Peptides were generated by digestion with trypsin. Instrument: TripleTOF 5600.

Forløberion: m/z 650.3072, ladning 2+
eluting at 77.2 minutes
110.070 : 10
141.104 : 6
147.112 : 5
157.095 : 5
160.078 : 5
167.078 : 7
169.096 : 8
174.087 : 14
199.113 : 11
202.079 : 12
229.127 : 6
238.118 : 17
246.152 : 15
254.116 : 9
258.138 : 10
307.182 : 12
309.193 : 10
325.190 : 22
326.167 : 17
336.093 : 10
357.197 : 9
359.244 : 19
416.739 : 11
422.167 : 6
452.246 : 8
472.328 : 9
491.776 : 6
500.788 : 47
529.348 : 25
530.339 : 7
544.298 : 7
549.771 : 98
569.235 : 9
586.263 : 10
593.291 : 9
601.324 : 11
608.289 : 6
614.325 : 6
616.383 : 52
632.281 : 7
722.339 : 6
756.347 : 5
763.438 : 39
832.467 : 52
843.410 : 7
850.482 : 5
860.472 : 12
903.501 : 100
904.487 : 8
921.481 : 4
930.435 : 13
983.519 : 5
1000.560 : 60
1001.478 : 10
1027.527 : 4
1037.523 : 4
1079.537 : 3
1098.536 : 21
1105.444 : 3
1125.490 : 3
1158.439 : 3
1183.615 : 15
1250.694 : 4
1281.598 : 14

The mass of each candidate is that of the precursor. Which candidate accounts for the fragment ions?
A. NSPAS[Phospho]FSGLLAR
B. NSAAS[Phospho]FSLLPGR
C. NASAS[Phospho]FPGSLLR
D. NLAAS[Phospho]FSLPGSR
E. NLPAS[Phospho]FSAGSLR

Choose A, NSPAS[Phospho]FSGLLAR.

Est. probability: 0.98
Annotation: 246.15 [y2]; 359.24 [y3]; 472.33 [y4]; 529.35 [y5]; 616.38 [y6]; 763.44 [y7]; 930.44 [y8]; 1001.48 [y9]; 1098.54 [y10]; 549.77 [y10++]; 593.29 [y11++]; 202.08 [b2]; 1125.49 [b11]; 229.13 [y2-NH3]; 832.47 [y8-H3PO4]; 416.74 [y8-H3PO4++]; 903.50 [y9-H3PO4]; 1000.56 [y10-H3PO4]; 500.79 [y10-H3PO4++]; 544.30 [y11-H3PO4++]; 586.26 [b6-H3PO4]; 843.41 [b9-H3PO4]; 1027.53 [b11-H3PO4]; 174.09 [a2]; 601.32 [prec-H3PO4++]; 141.10 [internal PA-CO]; 169.10 [internal PA]; 336.09 [internal PAS[Phospho]]